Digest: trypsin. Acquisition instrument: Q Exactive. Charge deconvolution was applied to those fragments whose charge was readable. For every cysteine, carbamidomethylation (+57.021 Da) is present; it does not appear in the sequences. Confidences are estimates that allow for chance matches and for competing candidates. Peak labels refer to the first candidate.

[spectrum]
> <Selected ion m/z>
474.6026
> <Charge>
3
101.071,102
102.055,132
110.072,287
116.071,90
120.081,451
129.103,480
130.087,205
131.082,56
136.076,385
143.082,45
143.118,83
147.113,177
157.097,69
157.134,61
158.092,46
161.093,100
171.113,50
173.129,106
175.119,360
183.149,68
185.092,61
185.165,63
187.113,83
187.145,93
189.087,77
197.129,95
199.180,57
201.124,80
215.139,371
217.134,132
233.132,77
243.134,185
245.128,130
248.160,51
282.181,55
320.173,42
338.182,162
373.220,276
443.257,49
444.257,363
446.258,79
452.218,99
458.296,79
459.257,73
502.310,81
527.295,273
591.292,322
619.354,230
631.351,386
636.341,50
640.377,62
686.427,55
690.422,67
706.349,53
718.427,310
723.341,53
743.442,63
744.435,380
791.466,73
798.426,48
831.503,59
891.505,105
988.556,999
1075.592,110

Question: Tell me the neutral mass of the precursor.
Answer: Neutral mass: 1420.786 Da; formula: (m/z − 1.00728) × 3.

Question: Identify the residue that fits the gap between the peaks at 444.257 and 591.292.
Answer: A residue mass of 147.035, that of methionine (M) with oxidation, matches the observed gap of 147.035.

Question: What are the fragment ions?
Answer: y(1)+ 175.119 | y(3)+ 373.220 | y(3)++ 187.113 | y(4)+ 444.257 | y(5)+ 591.292 | b(2)+ 201.124 | b(3)+ 338.182 | b(6)+ 619.354 | b(7)+ 718.427 | b(8)+ 831.503 | y(1)-NH3+ 158.092 | y(5)-CH4SO+ 527.295 | y(6)-CH4SO+ 640.377 | b(3)-H2O+ 320.173 | a(2)+ 173.129 | int PIA 282.181 | H immonium 110.072

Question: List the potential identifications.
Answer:
#1 ISHPIAVIM(ox)APTR | 99%

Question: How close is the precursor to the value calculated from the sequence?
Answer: Calculated m/z 474.6026 implies an error of -0.1 ppm.

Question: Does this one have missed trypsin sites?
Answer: Missed sites: 0.

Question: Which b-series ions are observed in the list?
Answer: b2, b3, b6, b7 and b8.

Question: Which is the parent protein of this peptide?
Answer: Probable eukaryotic initiation factor 4A (Tb09.211.3510, Q38DF6), residues 363 to 375.